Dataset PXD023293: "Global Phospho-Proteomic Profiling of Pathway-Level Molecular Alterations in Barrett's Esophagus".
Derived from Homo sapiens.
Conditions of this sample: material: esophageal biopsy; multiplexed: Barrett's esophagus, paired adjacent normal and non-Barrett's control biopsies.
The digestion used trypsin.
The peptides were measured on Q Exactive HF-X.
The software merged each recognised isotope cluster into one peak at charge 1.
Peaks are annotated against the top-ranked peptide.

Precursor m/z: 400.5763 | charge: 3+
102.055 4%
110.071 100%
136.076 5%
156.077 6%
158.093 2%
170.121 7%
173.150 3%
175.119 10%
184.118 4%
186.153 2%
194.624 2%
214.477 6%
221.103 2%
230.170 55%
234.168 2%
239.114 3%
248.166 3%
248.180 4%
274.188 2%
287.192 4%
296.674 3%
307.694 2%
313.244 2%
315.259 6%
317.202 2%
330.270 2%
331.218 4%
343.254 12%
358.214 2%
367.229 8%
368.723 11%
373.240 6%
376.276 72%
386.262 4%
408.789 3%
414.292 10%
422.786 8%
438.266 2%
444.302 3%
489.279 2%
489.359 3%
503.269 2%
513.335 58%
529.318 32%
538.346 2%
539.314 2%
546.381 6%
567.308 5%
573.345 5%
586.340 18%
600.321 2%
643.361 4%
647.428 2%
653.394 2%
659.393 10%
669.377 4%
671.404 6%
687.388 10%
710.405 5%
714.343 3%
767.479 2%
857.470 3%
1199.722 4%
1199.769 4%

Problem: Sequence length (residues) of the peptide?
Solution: A total of 7 residues.

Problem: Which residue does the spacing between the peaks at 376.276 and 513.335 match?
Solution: The observed gap, 137.059, agrees with the residue mass of histidine (H), 137.059.

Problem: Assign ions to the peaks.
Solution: 376.276 -> y1; 513.335 -> y2; 307.694 -> y3 2+; 671.404 -> y4; 857.470 -> y6; 343.254 -> b1; 414.292 -> b2; 529.318 -> b3; 586.340 -> b4; 687.388 -> b5; 653.394 -> y4-H2O; 669.377 -> b5-H2O; 315.259 -> a1; 659.393 -> a5; 1199.722 -> precursor; 221.103 -> internal TH-H2O; 239.114 -> internal TH; 110.071 -> immonium H; 230.170 -> tag ion

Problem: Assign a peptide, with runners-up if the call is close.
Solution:
- (+229.16)-IADGTHK(+229.16) - almost certain, 99%